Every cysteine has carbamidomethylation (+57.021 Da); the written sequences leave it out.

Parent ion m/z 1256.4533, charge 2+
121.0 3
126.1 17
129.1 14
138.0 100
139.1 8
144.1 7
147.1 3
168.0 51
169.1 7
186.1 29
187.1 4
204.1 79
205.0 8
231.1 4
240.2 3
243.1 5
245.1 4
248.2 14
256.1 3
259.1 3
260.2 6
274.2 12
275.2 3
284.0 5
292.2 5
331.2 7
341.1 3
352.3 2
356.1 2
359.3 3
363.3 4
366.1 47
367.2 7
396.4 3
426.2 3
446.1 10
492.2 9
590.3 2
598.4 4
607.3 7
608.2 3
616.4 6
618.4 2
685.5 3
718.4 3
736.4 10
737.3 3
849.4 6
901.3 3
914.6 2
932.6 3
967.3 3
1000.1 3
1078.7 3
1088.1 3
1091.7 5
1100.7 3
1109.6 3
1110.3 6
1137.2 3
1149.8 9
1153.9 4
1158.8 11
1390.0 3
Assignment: no reliable match

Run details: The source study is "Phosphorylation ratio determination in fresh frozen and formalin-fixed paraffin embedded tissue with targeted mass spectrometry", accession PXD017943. The material is from Homo sapiens. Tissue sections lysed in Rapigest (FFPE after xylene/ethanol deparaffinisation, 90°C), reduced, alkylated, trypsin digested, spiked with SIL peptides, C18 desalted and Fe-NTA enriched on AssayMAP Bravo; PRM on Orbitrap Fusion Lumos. The sample: material: fresh frozen brain tissue; clinical group: normal brain. Instrument for these spectra: Orbitrap Fusion Lumos. Fragment masses are of low resolution, good to about 0.5 m/z.